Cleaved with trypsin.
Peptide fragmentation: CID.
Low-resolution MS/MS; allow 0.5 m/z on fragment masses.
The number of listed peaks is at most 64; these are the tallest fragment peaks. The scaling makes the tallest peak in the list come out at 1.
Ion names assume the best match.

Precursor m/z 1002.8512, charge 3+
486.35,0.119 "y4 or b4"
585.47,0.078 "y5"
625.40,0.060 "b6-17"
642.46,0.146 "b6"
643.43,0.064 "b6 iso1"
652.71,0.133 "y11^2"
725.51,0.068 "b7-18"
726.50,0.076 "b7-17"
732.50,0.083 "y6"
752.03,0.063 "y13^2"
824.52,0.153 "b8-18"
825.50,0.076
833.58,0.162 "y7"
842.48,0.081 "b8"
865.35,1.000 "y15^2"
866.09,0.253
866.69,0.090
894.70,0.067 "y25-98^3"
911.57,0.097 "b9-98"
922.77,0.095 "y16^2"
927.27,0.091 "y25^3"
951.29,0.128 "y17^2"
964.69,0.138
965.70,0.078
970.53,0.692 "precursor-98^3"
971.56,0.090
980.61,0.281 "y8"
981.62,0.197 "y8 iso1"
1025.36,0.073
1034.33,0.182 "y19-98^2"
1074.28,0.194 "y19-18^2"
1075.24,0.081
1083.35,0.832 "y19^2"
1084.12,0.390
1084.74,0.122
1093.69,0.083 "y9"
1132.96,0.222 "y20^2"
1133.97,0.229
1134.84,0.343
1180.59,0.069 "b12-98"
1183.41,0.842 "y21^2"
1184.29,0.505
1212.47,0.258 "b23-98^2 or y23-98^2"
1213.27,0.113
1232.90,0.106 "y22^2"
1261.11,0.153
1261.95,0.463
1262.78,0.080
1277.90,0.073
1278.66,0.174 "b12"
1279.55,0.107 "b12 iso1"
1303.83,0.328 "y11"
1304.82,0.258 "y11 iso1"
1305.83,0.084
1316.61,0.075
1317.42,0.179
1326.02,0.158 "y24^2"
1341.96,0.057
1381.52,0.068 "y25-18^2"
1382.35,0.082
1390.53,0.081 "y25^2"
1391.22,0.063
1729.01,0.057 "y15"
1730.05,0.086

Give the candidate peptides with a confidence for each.
  NLEEGVTVS[Phospho]PGDPEAKPLIFTFVPTLR [high]

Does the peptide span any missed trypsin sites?
Missed sites: 0.

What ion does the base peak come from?
The peak at m/z 865.35 is assigned to y15^2, which represents the last 15 residues (PEAKPLIFTFVPTLR), charge 2+.

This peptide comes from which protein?
Isoform 4 of Muscular LMNA-interacting protein (Mlip, Q5FW52-4), residues 17 to 43.

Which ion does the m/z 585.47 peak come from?
The peak at m/z 585.47 is the ion y5, which here means the last 5 residues (VPTLR), charge 1+.